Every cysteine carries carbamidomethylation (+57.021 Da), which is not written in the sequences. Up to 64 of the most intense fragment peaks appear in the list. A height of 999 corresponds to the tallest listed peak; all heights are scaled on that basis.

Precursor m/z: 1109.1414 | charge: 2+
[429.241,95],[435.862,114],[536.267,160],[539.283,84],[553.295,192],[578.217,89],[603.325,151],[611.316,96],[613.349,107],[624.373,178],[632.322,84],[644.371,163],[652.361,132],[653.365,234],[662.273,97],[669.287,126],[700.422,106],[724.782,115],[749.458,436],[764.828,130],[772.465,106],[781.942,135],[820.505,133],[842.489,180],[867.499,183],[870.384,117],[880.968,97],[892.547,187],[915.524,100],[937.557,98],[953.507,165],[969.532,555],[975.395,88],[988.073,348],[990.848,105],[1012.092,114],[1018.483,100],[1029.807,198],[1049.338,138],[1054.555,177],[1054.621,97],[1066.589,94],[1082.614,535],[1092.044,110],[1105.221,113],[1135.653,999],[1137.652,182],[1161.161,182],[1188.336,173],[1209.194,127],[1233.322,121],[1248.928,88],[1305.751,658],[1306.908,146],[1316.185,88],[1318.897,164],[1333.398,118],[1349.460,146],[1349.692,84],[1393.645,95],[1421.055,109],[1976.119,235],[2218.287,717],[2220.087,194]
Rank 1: LEPVNVFLGIPFAAPPLGPLR [90%]
Modifications: none | Molecular formula: C108H169N25O25 | Monoisotopic mass: 2216.2721 Da | Error: -1.8 ppm | Bond coverage: 8 of 20 | Protein: Carboxylesterase 5A (Ces5a, Q6AW46) | Location: 51-71 | Order not fixed by the main ion series: L1-E2, P3-N5, F7-L8, P11-A13, P15-R21
Peak assignments:
| m/z | ion |
|---|---|
| 749.458 | y7 |
| 820.505 | y8 |
| 1135.653 | y11 |
| 1305.751 | y13 |
| 988.073 | y19++ |
| 553.295 | b5 |
| 652.361 | b6 |
| 969.532 | b9 |
| 1082.614 | b10 |
| 536.267 | b5-NH3 |
| 1054.621 | a10 |

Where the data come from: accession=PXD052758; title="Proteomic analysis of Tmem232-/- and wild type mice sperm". Taxon: Mus musculus. Recorded for this sample: material: sperm from caudal epididymis; time: 8 weeks old; multiplexed genotypes: Tmem232 knockout and wild type. The digestion used trypsin. Data were collected on timsTOF Pro. Charge deconvolution was applied to those fragments whose charge was readable.